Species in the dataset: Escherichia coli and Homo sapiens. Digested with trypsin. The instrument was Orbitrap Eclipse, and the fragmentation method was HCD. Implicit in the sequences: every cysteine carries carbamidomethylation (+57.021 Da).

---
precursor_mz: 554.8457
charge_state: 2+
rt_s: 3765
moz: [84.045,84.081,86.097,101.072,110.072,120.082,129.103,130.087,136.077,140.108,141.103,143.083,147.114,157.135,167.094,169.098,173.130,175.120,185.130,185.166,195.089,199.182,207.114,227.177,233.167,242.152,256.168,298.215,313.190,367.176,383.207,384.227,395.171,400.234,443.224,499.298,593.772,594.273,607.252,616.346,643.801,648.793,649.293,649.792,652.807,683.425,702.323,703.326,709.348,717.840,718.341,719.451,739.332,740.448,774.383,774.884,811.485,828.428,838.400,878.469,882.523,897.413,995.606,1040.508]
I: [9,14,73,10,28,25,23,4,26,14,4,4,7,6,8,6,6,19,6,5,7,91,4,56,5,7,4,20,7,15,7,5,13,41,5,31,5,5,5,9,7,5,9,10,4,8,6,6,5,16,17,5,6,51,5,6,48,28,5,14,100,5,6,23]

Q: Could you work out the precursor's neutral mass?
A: Result 1107.677 Da; calc: (m/z − 1.00728) × 2.

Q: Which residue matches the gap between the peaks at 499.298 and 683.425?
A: Gap: 184.127 | Match: lysine (K) with propionylation | Residue mass: 184.121

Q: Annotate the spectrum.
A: 175.120 y1 +R, 400.234 y3 +PQ, 499.298 y4 +V, 683.425 y5 +K[Propionyl], 740.448 y6 +G, 811.485 y7 +A, 882.523 y8 +A, 995.606 y9 +L, 227.177 b2 +LL, 298.215 b3 +A, 383.207 y3-17, 199.182 a2, 143.083 int(AA), 157.135 int(LA-28), 185.130 int(LA), 242.152 int(GK[Propionyl]), 256.168 int(LAA), 313.190 int(AGK[Propionyl]), 384.227 int(AAGK[Propionyl]), 84.045 imm. Q-17, 86.097 imm. L/I, 101.072 imm. Q

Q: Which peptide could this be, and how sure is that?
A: LLAAGK[Propionyl]VPQR
How sure: very likely

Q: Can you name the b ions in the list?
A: b2 and b3.